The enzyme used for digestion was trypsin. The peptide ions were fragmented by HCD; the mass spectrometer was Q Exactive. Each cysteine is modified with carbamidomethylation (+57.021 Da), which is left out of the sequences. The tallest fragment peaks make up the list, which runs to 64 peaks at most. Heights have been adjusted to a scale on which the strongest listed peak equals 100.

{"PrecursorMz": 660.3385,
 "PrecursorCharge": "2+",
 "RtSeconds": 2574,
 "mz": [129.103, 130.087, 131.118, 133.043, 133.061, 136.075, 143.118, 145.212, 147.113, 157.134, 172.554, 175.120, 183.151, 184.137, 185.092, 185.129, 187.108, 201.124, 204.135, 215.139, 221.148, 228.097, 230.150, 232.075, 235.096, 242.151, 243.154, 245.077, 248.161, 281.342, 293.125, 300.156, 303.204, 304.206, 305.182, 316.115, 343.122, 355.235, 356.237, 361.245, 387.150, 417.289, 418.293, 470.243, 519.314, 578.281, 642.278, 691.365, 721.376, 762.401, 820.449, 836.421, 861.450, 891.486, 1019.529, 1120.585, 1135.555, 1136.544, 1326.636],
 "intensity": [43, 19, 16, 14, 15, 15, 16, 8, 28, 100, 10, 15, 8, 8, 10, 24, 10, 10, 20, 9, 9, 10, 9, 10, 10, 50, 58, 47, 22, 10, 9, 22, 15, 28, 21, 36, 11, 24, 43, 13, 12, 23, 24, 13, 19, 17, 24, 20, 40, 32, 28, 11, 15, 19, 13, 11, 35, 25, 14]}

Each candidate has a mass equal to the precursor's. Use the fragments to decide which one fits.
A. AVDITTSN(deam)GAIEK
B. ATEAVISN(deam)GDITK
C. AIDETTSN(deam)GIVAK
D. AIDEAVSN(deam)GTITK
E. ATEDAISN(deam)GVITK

Select D (AIDEAVSN(deam)GTITK).

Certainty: 0.98
Labelled peaks: 157.134 is a2 | 129.103 is y1-H2O | 721.376 is y7 | 316.115 is internal DEA | 1135.555 is y11 | 820.449 is y8 | 147.113 is y1 | 185.129 is b2 | 248.161 is y2 | 300.156 is b3 | 130.087 is y1-NH3 | 891.486 is y9 | 519.314 is y5 | 361.245 is y3 | 230.150 is y2-H2O